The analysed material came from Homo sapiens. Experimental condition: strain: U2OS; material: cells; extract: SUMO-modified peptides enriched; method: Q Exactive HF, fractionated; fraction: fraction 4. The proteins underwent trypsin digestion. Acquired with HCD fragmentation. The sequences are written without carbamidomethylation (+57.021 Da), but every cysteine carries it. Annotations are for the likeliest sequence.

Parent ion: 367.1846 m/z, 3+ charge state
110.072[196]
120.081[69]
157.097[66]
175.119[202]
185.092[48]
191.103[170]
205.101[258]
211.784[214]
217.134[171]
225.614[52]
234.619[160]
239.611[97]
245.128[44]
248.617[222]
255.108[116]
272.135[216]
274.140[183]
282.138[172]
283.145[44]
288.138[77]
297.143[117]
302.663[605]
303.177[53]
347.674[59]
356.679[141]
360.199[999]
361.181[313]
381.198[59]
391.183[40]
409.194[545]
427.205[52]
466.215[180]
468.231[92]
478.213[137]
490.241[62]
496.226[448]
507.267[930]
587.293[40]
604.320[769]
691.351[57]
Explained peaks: 110.072: imm. H | 120.081: imm. F | 157.097: int. SP-CO | 175.119: y(1) | 185.092: int. SP | 205.101: b(3) 2+ | 217.134: int. PF-CO | 239.611: b(4)-H2O 2+ | 245.128: int. PF | 248.617: b(4) 2+ | 255.108: b(2)-NH3 | 272.135: b(2) | 288.138: b(5)-H2O 2+ | 297.143: b(5) 2+ | 302.663: y(5) 2+ | 303.177: y(2) | 360.199: y(3) | 361.181: precursor-H2O 3+ | 381.198: a(3) | 391.183: b(3)-H2O | 409.194: b(3) | 468.231: a(4) | 478.213: b(4)-H2O | 490.241: y(4)-NH3 | 496.226: b(4) | 507.267: y(4) | 587.293: y(5)-NH3 | 604.320: y(5) | 691.351: y(6)
Hits:
1. DRHSPFGQR | 99%
Mods: none; Bond coverage: 7 of 8; From protein: Zinc finger protein 608 (ZNF608, Q9ULD9); Position in protein: 1450-1458; Species: Homo sapiens; Precursor neutral mass: 1098.532 Da